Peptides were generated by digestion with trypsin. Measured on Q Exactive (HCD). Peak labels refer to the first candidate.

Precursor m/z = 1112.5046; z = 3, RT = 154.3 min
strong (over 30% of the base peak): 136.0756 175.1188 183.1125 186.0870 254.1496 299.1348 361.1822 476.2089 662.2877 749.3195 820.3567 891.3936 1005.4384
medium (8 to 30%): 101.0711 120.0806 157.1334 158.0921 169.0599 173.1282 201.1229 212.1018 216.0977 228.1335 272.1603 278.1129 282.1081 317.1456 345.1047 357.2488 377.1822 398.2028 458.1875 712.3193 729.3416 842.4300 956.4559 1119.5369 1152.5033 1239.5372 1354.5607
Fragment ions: y3 = 361.18 | y6 = 749.32 | y7 = 820.36 | internal SQT-H2O = 299.13 | y4 = 476.21 | immonium Y = 136.08 | b3-H2O = 254.15 | y1 = 175.12 | y5 = 662.29 | internal GQ = 186.09 | y8 = 891.39 | y9 = 1005.44 | b2-H2O = 183.11 | b3 = 272.16 | internal SQ = 216.10 | b2 = 201.12 | y11 = 1239.54 | a2 = 173.13 | y12 = 1354.56 | immonium F = 120.08 | immonium Q = 101.07 | b7-NH3 = 712.32 | internal IDDN = 458.19 | internal SQT = 317.15 | b7 = 729.34 | b8 = 842.43 | y10 = 1152.50 | b10 = 1119.54 | internal NY = 278.11 | internal NYV = 377.18 | internal NI = 228.13 | y1-NH3 = 158.09 | internal DDN = 345.10
Proposed peptide: LSAIDDNINYVSQTVGQYDSFNAASWDGER (99%)
PTMs: none; Formula: C144H211N39O53; Neutral mass: 3334.492 Da; Order not fixed by the main ion series: L1-S2, I4-N7, N9-Y10, V11-Y18, G28-E29